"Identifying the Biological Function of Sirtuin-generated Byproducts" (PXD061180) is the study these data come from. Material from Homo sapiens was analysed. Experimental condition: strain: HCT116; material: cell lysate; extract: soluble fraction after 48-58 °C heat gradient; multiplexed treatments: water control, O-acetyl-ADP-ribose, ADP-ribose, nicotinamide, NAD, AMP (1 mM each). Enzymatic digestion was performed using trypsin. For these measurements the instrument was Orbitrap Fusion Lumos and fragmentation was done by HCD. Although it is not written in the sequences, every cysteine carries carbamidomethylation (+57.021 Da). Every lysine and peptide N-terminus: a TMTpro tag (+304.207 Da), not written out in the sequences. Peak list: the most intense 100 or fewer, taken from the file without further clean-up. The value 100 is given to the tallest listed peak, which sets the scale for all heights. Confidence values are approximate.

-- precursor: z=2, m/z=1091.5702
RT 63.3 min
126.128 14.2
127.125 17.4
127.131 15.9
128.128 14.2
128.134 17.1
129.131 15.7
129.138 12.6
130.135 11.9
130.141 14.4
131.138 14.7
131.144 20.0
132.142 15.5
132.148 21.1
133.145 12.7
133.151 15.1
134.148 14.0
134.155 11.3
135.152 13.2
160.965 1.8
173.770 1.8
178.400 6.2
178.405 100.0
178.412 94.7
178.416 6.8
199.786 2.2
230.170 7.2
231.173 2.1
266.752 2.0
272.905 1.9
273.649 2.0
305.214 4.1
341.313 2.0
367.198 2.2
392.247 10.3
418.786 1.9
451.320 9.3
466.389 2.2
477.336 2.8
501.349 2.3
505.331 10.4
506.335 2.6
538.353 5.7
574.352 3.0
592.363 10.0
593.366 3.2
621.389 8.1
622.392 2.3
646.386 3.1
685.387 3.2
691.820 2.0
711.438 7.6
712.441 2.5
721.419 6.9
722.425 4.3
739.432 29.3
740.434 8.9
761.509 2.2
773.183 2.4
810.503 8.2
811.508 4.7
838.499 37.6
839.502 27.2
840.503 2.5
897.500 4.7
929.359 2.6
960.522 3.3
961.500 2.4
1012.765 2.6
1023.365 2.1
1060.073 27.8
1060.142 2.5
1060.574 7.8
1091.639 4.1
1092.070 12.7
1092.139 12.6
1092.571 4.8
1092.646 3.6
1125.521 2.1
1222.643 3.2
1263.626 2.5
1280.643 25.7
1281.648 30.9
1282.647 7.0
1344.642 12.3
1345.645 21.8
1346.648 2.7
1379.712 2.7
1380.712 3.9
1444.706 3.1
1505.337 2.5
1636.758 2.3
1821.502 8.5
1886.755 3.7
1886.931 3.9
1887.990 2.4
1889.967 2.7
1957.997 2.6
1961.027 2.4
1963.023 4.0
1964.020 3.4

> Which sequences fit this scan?
SLSFVPGNDFEM[+15.9949]SK
Posterior probability: 99%

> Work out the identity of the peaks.
mz,ion
451.320,y1+
538.353,y2+
685.387,y3+
961.500,y5+
1344.642,y9+
392.247,b1+
505.331,b2+
592.363,b3+
739.432,b4+
838.499,b5+
621.389,y3-CH4SO+
897.500,y5-CH4SO+
1280.643,y9-CH4SO+
1379.712,y10-CH4SO+
574.352,b3-H2O+
721.419,b4-H2O+
477.336,a2+
711.438,a4+
810.503,a5+
305.214,cleaved tag
126.128,reporter ion
127.125,reporter ion
127.131,reporter ion
128.128,reporter ion
128.134,reporter ion
129.131,reporter ion
129.138,reporter ion
130.135,reporter ion
130.141,reporter ion
131.138,reporter ion
131.144,reporter ion
132.142,reporter ion
132.148,reporter ion
133.145,reporter ion
133.151,reporter ion
134.148,reporter ion
134.155,reporter ion
135.152,reporter ion
506.335,b2+ M+1
593.366,b3+ M+1
622.392,y3-CH4SO+ M+1
712.441,a4+ M+1
722.425,b4-H2O+ M+1
740.434,b4+ M+1
811.508,a5+ M+1
839.502,b5+ M+1
840.503,b5+ M+2
1281.648,y9-CH4SO+ M+1
1282.647,y9-CH4SO+ M+2
1380.712,y10-CH4SO+ M+1